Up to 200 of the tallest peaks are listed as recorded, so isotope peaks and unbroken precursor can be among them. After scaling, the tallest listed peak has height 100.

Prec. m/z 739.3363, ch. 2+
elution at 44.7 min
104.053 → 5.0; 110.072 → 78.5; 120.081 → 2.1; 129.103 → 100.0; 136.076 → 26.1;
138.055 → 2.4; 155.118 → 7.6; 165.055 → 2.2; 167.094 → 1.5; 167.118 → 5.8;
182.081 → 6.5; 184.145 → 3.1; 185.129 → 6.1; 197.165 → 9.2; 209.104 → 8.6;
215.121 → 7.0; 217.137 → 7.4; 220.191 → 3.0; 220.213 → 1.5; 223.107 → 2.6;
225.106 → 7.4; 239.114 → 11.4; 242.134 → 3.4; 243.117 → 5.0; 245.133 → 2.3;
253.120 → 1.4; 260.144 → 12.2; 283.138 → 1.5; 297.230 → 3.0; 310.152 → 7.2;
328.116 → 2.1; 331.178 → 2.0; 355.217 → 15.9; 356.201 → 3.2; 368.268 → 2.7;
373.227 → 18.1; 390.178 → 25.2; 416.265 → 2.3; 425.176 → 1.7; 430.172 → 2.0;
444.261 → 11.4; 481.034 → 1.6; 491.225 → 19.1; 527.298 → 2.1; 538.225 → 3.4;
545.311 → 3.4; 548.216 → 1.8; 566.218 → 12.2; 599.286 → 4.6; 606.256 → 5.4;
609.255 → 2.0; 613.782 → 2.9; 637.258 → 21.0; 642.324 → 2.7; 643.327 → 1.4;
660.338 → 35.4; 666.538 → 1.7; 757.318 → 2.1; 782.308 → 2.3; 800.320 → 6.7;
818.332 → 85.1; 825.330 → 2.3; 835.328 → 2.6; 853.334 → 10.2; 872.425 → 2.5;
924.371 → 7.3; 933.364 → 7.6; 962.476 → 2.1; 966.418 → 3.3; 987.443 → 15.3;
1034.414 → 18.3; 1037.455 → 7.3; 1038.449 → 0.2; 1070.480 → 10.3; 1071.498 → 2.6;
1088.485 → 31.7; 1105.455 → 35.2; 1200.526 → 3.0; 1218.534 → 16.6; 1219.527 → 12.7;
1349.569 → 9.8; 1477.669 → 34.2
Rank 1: KMIATDPDDTHAY
Confidence: almost certain, 99%
Alternative assignments: none
Chemical formula: C63H96N16O23S; Precursor error: +1.7 ppm; Share of listed intensity explained: 74%; Cleavages seen: 11 of 12; Protein: Collagen alpha-1(XII) chain (COL12A1, Q99715); Residues: 1344-1356
Annotated peaks: 182.08 -> y1; 253.12 -> y2; 390.18 -> y3; 491.23 -> y4; 606.26 -> y5; 818.33 -> y7; 933.36 -> y8; 1034.41 -> y9; 1105.46 -> y10; 1218.53 -> y11; 1349.57 -> y12; 260.14 -> b2; 373.23 -> b3; 444.26 -> b4; 545.31 -> b5; 660.34 -> b6; 872.43 -> b8; 987.44 -> b9; 1088.49 -> b10; 800.32 -> y7-H2O; 1200.53 -> y11-H2O; 242.13 -> b2-H2O; 243.12 -> b2-NH3; 355.22 -> b3-H2O; 356.20 -> b3-NH3; 527.30 -> b5-H2O; 642.32 -> b6-H2O; 1070.48 -> b10-H2O; 1477.67 -> precursor; 185.13 -> IA internal; 209.10 -> HA internal; 217.14 -> MI-CO internal; 239.11 -> TH internal; 245.13 -> MI internal; 310.15 -> THA internal; 328.12 -> DPD internal; 425.18 -> DTHA internal; 566.22 -> PDDTH internal; 637.26 -> PDDTHA internal; 104.05 -> Imm-M; 110.07 -> Imm-H; 136.08 -> Imm-Y; 643.33 -> b6-H2O M+1; 1219.53 -> y11 M+1

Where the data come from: This sample is of Homo sapiens origin. Which protease was used? None; the peptides were measured undigested. Run on orbitrap.